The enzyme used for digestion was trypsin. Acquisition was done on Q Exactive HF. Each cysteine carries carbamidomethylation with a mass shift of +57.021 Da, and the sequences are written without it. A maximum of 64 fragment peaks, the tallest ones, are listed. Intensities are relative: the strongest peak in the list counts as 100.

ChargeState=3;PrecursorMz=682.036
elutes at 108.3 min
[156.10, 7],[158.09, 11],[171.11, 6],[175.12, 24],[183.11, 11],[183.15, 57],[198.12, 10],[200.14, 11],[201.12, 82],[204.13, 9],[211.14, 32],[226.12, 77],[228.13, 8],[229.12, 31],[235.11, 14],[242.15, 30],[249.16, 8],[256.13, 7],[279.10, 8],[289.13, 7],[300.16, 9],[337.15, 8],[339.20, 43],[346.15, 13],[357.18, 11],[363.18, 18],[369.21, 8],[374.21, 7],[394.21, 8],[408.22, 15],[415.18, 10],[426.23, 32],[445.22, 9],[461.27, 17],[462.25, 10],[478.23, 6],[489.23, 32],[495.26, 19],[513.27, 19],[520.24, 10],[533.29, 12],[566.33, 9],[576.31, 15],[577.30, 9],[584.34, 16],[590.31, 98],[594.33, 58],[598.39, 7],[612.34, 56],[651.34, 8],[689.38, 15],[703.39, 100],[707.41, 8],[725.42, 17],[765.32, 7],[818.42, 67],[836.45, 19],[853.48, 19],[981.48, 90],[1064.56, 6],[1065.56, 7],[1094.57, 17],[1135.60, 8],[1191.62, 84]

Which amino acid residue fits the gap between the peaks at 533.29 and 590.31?
The spacing comes out at 57.02. That corresponds to glycine (G), residue mass 57.02.

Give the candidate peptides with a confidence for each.
PQLSSVIQPLYDIGAVGMR (99%)

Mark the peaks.
y_1 (175.12), y_3 (363.18), y_4 (462.25), y_5 (533.29), y_6 (590.31), y_7 (703.39), y_8 (818.42), y_9 (981.48), y_10 (1094.57), y_11 (1191.62), b_2 (226.12), b_3 (339.20), b_4 (426.23), b_5 (513.27), b_6 (612.34), b_7 (725.42), b_8 (853.48), y_1-NH3 (158.09), y_2-NH3 (289.13), y_3-NH3 (346.15), y_4-NH3 (445.22), y_12-H2O²⁺ (651.34), b_4-H2O (408.22), b_5-H2O (495.26), b_6-H2O (594.33), b_7-H2O (707.41), b_8-NH3 (836.45), a_2 (198.12), a_6 (584.34), int. IG (171.11), int. LS-H2O (183.11), int. PL-CO (183.15), int. LS (201.12), int. PL (211.14), int. GAV (228.13), int. DI (229.12), int. QL (242.15), int. YD (279.10), int. DIGA (357.18), int. PLYD (489.23)